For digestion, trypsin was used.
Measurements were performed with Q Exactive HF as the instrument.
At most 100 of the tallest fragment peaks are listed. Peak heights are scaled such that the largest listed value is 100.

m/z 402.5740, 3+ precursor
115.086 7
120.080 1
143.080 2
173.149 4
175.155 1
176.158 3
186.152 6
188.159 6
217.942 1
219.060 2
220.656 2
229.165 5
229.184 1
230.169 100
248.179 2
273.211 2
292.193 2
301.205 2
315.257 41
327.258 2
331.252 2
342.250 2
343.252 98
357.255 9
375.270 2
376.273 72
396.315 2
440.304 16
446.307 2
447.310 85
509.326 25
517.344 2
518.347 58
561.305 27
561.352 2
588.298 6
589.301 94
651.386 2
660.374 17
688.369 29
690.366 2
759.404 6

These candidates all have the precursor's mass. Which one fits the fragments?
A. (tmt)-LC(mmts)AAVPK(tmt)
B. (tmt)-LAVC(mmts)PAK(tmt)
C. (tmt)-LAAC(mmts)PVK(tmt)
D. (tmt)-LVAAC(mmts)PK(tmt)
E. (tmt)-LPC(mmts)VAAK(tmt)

Answer: E

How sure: very high
Explained peaks: 376.273 (y1) | 447.310 (y2) | 518.347 (y3) | 343.252 (b1) | 440.304 (b2) | 589.301 (b3) | 688.369 (b4) | 759.404 (b5) | 315.257 (a1) | 561.305 (a3) | 660.374 (a4) | 115.086 (internal AA-CO) | 143.080 (internal AA) | 230.169 (cleaved tag)